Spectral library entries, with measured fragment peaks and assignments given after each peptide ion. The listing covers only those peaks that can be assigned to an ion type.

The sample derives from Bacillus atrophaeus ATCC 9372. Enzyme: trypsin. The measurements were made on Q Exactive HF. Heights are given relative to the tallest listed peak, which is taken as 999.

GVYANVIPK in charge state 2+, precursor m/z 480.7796
70.066  104 = immonium P,
72.081  398 = immonium V,
84.081  163 = immonium K-NH3,
86.097  570 = immonium L/I,
87.056  39 = immonium N,
101.108  17 = immonium K,
129.102  999 = a2,
130.087  52 = y1-NH3,
136.075  693 = immonium Y,
147.112  140 = y1,
157.097  204 = b2,
186.087  39 = internal-AN,
186.123  46 = internal-NV-CO,
207.113  116 = internal-YA-CO,
214.119  58 = internal-NV,
226.155  97 = y2-H2O,
235.107  83 = internal-YA,
244.165  569 = y2,
285.156  131 = internal-ANV,
320.159  35 = b3,
327.202  33 = internal-NVI,
349.150  120 = internal-YAN,
357.249  86 = y3,
398.239  56 = internal-ANVI,
402.733  24 = y7^2,
448.216  188 = internal-VYAN,
570.358  106 = y5,
604.312  17 = b6,
641.396  180 = y6,
699.382  25 = b7-H2O,
804.459  114 = y7
Confidence: 99%

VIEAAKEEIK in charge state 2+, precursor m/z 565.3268
84.081  357 = immonium K-NH3,
86.097  453 = immonium L/I,
129.102  349 = y1-H2O,
147.112  250 = y1,
185.165  999 = a2,
213.159  331 = b2,
260.195  169 = y2,
515.794  148 = y9^2,
717.401  172 = y6,
788.445  341 = y7,
899.474  144 = y8-H2O,
917.477  539 = y8
Confidence: 99%